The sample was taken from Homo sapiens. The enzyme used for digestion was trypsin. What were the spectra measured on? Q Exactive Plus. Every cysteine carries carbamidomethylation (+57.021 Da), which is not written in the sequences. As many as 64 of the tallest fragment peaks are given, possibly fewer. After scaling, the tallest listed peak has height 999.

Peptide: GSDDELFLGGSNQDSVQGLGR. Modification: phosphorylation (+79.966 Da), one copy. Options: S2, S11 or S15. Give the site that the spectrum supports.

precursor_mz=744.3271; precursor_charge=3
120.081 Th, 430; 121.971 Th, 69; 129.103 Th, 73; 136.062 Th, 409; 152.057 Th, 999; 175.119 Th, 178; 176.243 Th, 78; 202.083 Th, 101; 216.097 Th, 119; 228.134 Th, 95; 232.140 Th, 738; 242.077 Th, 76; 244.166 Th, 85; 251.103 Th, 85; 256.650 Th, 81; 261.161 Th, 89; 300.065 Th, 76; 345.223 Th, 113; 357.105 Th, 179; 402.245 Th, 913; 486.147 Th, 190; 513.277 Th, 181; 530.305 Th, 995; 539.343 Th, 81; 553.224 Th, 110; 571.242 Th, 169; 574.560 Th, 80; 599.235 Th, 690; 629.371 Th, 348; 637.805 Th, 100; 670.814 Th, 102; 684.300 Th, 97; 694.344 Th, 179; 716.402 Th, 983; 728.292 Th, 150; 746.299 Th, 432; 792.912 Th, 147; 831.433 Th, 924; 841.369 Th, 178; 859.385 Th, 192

The evidence from y13++ at 637.805 and y14++ at 694.344 fits S2 and not S11. With the modification on S2 there is a fit to y14++ at 694.344, y7+ at 716.402 and y8+ at 831.433; with it on S15 there is not. The modification resides on S2; written in full, GS(+79.97)DDELFLGGSNQDSVQGLGR.

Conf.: near certain
What each peak is: 120.081 [F immonium]; 175.119 [y1+]; 202.083 [SN internal]; 228.134 [VQ internal]; 232.140 [y2+]; 242.077 [b3-H3PO4+]; 261.161 [LF internal]; 345.223 [y3+]; 357.105 [b4-H3PO4+]; 402.245 [y4+]; 486.147 [b5-H3PO4+]; 513.277 [y5-NH3+]; 530.305 [y5+]; 599.235 [b6-H3PO4+]; 629.371 [y6+]; 637.805 [y13++]; 694.344 [y14++]; 716.402 [y7+]; 746.299 [b7-H3PO4+]; 831.433 [y8+]; 859.385 [b8-H3PO4+]